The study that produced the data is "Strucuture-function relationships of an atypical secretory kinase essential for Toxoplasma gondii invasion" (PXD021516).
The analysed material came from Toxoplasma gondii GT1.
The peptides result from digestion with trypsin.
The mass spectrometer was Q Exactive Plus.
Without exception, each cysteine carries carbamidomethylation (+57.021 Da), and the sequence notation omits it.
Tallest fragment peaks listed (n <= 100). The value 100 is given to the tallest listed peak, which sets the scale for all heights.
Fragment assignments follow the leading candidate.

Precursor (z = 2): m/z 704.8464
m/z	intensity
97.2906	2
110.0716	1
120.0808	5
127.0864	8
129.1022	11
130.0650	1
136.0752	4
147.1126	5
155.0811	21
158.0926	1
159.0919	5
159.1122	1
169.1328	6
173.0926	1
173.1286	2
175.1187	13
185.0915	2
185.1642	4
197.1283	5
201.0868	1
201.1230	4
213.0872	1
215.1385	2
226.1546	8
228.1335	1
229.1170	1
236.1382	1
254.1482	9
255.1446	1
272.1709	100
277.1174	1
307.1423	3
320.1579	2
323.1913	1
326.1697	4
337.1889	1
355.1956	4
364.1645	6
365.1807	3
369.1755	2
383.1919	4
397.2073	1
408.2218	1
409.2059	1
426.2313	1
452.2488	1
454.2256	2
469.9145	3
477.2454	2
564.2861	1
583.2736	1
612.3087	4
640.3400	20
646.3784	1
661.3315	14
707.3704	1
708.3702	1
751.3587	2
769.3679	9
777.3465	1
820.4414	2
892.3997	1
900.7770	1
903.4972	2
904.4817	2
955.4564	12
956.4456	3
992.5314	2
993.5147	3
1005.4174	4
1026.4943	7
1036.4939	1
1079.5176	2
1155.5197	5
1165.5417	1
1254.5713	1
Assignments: 127.09: a2 | 155.08: b2 | 158.09: y1-NH3 | 159.09: Imm-W | 169.13: int PV-CO | 173.09: int EA-CO | 175.12: y1 | 185.09: int DP-CO | 197.13: int PV | 201.09: int EA | 201.12: int VE-CO | 213.09: int DP | 226.15: a3 | 229.12: int VE | 236.14: b3-H2O | 254.15: b3 | 255.14: y2-NH3 | 272.17: y2 | 326.17: int PVE | 355.20: a4 | 365.18: b4-H2O | 369.18: int PGVD | 383.19: b4 | 397.21: int PVEA | 426.23: a5 | 454.23: b5 | 640.34: y6 | 955.46: y8 | 1026.49: y9
Candidate: GPVEAWEPGVDPR [secure, 99%]
PTMs: none | Molecular formula: C63H93N17O20 | Precursor mass error: -0.0 ppm | Bonds covered: 7 of 12 | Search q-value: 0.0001 | Protein match: RNA recognition motif-containing protein (TGGT1_310050, S7UT12) | Location: 39-51 | Organism: Toxoplasma gondii | Order not fixed by the main ion series: G1-P2, W6-E7, P8-D11
Further peaks fit a co-eluting peptide: KLYASSGLTAINDDPSLGCK, 3+, precursor 704.02. Ions: 147.11: y1 | 307.14: y2 | 364.16: y3 | 477.25: y4 | 661.33: y6 | 707.37: b7 | 992.53: b10